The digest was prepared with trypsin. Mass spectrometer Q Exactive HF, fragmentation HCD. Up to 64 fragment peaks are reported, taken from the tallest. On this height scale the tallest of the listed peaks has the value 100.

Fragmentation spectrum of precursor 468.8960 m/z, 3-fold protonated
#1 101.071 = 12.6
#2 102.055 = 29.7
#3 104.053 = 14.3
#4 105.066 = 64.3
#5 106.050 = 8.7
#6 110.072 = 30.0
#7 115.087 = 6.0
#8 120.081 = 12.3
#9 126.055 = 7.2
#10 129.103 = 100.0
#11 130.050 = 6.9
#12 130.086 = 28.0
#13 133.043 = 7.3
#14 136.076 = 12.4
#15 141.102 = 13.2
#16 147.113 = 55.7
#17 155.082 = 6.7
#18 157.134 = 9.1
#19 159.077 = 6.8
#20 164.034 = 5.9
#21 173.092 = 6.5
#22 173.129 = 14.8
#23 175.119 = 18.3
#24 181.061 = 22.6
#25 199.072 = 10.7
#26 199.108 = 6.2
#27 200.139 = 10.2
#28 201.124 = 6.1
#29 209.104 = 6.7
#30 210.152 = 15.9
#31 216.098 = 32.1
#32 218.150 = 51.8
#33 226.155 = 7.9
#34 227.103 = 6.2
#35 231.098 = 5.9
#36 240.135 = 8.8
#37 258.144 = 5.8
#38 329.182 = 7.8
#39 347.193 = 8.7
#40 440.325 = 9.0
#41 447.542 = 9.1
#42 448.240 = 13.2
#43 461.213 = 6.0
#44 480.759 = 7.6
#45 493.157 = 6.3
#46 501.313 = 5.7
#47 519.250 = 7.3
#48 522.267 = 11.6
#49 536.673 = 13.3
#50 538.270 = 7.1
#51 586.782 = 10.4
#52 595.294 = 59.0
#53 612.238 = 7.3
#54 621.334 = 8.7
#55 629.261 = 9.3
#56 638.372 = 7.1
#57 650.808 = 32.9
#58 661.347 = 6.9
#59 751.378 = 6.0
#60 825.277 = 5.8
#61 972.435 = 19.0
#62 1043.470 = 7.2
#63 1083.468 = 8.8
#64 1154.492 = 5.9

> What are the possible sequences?
SQNDRDQLTEAK [high]

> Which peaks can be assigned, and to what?
y1-H2O 129.103
y10++ 595.294
y1 147.113
y2 218.150
y11-NH3++ 650.808
b2 216.098
Imm-E 102.055
y1-NH3 130.086
y4 448.240
Imm-Q 101.071
b2-NH3 199.072
y10-NH3++ 586.782
y2-H2O 200.139
y3 347.193
y3-H2O 329.182
y8++ 480.759
y9++ 538.270
y2-NH3 201.124